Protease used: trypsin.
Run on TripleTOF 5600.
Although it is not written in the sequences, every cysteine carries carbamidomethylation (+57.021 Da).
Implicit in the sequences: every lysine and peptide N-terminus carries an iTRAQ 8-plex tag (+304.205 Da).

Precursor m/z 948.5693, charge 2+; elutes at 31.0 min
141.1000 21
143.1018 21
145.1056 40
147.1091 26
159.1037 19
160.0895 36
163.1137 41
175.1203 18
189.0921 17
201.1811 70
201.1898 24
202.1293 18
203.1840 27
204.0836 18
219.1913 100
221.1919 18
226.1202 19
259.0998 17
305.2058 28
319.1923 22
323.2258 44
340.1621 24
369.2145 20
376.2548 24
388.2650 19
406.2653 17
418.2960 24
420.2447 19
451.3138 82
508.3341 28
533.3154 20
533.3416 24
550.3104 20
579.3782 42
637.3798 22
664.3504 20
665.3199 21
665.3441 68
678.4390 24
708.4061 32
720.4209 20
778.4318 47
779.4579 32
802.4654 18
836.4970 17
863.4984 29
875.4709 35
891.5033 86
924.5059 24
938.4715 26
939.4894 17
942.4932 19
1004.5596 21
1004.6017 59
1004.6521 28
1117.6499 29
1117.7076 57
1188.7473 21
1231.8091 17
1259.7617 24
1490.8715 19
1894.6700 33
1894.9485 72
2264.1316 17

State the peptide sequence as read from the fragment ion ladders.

Precursor neutral mass is 1895.124 Da (m/z 948.5693, charge state 2+).

Stepping through the y ions from the C-terminus, beginning from water plus a proton (19.018):
y1 451.3138: +432.2960 = K(+304.21)
y(n) 637.3798: +186.0660 = possibly W, or A + D, or E + G
y(n) 708.4061: +71.0263 = A
y(n) 779.4579: +71.0518 = A
y(n) 1231.8091: +452.3512 = residues left unassigned
y(n) 1490.8715: +259.0624 = residues left unassigned
Last y ion to whole peptide (MH+): 405.26 = T with the terminal +304.21

b fragments, read from the N-terminus, starting with one proton (1.007):
b1 406.2653: +405.2580 = T with the terminal +304.21
b3 550.3104: +144.0451 = possibly G + S
b4 665.3441: +115.0337 = D
b5 778.4318: +113.0877 = L/I
b6 891.5033: +113.0715 = L/I
b7 1004.6017: +113.0984 = L/I
b(n) 1259.7617: +255.1600 = possibly R + V
Going from the last b ion to the whole peptide (MH+ minus water): 618.36 = residues left unassigned

Between the cleavages of b 1004.6017 and y 779.4579, by the precursor mass: 113.08 = L/I

Reading, N- to C-terminus: T(144.0451 Da)DLLLLAA(186.0660 Da)K (unresolved stretches are given as masses). Any L could be I.

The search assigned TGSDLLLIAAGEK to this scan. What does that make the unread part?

GS weighs 144.053, for the gap of 144.0451.
GE weighs 186.064, for the gap of 186.0660.
Whole peptide: calculated 1895.119 Da, measured 1895.124.

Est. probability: 0.99
Fragment matches: {"451.3138": "y1", "637.3798": "y3", "708.4061": "y4", "779.4579": "y5", "1231.8091": "y9", "1490.8715": "y12", "406.2653": "b1", "550.3104": "b3", "665.3441": "b4", "778.4318": "b5", "891.5033": "b6", "1004.6017": "b7", "1259.7617": "b10"}